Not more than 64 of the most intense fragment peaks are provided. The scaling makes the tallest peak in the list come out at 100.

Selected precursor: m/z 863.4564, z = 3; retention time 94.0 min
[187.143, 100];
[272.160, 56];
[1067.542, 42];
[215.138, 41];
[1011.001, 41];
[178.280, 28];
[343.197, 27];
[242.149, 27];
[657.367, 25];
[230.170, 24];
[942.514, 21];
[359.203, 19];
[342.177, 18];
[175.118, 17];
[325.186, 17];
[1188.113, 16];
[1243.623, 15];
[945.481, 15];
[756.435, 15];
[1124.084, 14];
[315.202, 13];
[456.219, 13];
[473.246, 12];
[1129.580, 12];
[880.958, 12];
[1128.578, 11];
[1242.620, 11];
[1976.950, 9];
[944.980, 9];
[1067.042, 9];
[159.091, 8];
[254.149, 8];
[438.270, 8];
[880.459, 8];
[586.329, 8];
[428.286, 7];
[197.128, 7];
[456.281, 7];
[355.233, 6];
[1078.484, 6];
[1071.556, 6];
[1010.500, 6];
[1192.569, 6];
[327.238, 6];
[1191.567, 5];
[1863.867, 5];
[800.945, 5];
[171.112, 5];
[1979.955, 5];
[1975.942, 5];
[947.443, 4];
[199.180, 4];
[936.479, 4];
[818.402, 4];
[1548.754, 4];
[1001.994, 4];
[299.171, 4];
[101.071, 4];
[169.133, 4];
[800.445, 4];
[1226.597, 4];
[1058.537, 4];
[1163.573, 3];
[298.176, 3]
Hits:
#1 TLGAIIMEC(cam)K(tmt)NGEWVALNPSR: high
PTMs: carbamidomethylation on C9 and a TMT 6/10/11-plex tag on K10 | Monoisotopic mass: 2587.3454 Da | Precursor error: +0.8 ppm | Explained intensity: 74% | Bond coverage: 18 of 20 | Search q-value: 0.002 | From protein: Complement factor H (CFH, A0A8C0S2A6) | Measured neutral mass: 2587.347 Da | Stretches of unproven order: T1-L2, P19-S20
Fragment matches: a(2)+ (187.143); b(3)+ (272.160); b(2)+ (215.138); b(4)+ (343.197); int(LGA) (242.149); y(6)+ (657.367); tag ion (230.170); y(8)+ (942.514); y(3)+ (359.203); y(3)-NH3+ (342.177); y(1)+ (175.118); b(4)-H2O+ (325.186); y(11)+ 13C (1243.623); y(14)++ 13C (945.481); y(7)+ (756.435); a(4)+ (315.202); y(4)-NH3+ (456.219); y(4)+ (473.246); y(10)+ 13C (1129.580); y(13)++ 13C (880.958); y(10)+ (1128.578); y(11)+ (1242.620); y(14)++ (944.980); y(16)++ (1067.042); imm. W (159.091); b(3)-H2O+ (254.149); b(5)-H2O+ (438.270); y(13)++ (880.459); y(5)+ (586.329); a(5)+ (428.286); b(2)-H2O+ (197.128); b(5)+ (456.281); int(LGAI) (355.233); y(9)+ (1071.556); y(15)++ (1010.500); y(12)++ 13C (800.945); int(LG) (171.112); y(15)-NH3++ (1001.994); int(ALN) (299.171); y(12)++ (800.445); y(16)-NH3++ (1058.537)

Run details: The study's record names Canis lupus familiaris and Angiostrongylus vasorum. The sample: material: serum; health: healthy; tmt channels: Angiostrongylus vasorum ESP-treated and PBS control, 5 dogs each; extract: post-polymer N-terminal peptides (TAILS). Protease: trypsin. The fragmentation method was HCD, and the measurements were made on Orbitrap Fusion Lumos.